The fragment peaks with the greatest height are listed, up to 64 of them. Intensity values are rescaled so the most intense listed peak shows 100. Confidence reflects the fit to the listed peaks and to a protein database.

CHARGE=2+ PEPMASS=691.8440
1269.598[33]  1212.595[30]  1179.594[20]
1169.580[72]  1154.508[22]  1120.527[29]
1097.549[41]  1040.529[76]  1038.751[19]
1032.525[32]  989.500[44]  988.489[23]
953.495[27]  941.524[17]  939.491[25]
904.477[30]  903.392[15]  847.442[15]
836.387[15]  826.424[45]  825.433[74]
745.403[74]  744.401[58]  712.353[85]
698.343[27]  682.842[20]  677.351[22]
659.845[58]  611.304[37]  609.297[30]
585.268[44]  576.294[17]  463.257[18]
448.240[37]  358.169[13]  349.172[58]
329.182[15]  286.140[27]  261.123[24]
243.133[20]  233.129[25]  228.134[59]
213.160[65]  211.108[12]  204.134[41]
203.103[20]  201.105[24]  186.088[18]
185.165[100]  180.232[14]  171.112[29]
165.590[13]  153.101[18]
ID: LGDGSQITYVSDK
Match probability: 99%
Molecular formula: C59H95N15O23 | Mass error: +0.7 ppm | Intensity explained: 32% | Backbone bonds with an ion: 10 of 12 | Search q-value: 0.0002 | Neutral mass: 1381.673 Da | Residues whose order the peaks leave open: S11-K13
Assigned peaks:
1269.598[33](y12+)  1212.595[30](?)  1179.594[20](?)
1169.580[72](?)  1154.508[22](?)  1120.527[29](?)
1097.549[41](y10+)  1040.529[76](y9+)  1038.751[19](?)
1032.525[32](?)  989.500[44](?)  988.489[23](?)
953.495[27](y8+)  941.524[17](?)  939.491[25](?)
904.477[30](?)  903.392[15](?)  847.442[15](?)
836.387[15](?)  826.424[45](?)  825.433[74](y7+)
745.403[74](?)  744.401[58](?)  712.353[85](y6+)
698.343[27](?)  682.842[20](precursor-H2O++)  677.351[22](?)
659.845[58](?)  611.304[37](y5+)  609.297[30](?)
585.268[44](?)  576.294[17](?)  463.257[18](?)
448.240[37](y4+)  358.169[13](?)  349.172[58](y3+)
329.182[15](int SQI)  286.140[27](b3+)  261.123[24](?)
243.133[20](?)  233.129[25](?)  228.134[59](?)
213.160[65](?)  211.108[12](?)  204.134[41](?)
203.103[20](?)  201.105[24](?)  186.088[18](?)
185.165[100](?)  180.232[14](?)  171.112[29](b2+)
165.590[13](?)  153.101[18](b2-H2O+)

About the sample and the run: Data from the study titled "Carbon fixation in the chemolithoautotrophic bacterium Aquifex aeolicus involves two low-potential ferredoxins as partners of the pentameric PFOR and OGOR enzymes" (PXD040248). Taxon: Aquifex aeolicus. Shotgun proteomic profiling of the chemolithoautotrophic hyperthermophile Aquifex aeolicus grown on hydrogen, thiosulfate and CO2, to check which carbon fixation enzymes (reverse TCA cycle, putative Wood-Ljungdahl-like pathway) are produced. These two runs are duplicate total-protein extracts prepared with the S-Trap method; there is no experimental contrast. Recorded for this sample: strain: VF5; material: cells; medium: SME mineral medium with thiosulfate under H2/CO2; time: late exponential phase; extract: total protein extract (5% SDS), S-Trap digestion. Protease for the digest: trypsin. Instrument: Q Exactive (fragmentation by HCD).